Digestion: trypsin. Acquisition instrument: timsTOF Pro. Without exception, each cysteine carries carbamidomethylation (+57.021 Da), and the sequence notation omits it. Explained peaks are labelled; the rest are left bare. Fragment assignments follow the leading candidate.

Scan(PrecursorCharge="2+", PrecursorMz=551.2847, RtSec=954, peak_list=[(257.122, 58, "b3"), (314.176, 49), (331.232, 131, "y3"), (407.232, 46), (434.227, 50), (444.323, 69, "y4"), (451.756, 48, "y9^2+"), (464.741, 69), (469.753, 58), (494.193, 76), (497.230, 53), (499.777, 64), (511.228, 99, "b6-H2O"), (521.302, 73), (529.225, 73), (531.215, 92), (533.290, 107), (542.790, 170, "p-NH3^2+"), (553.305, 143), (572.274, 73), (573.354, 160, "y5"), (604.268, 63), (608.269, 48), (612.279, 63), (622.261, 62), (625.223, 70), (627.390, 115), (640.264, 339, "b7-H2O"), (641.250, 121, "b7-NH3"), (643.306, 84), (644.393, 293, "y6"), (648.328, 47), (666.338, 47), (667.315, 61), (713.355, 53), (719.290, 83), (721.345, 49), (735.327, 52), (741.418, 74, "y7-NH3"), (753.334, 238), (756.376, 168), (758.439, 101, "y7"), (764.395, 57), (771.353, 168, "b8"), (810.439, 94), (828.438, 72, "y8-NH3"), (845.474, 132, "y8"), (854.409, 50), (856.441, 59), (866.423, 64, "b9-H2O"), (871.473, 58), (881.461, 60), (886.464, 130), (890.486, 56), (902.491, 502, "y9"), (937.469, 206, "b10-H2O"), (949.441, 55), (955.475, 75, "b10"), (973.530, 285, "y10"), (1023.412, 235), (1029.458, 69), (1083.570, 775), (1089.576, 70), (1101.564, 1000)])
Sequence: QAGSNAEIIAK (90%)
Modifications: none
Chemical formula: C46H80N14O17
Error: -25.2 ppm
Cleavages seen: 9 of 10
Observed mass: 1100.555 Da
Residues the ladder does not order: I9-A10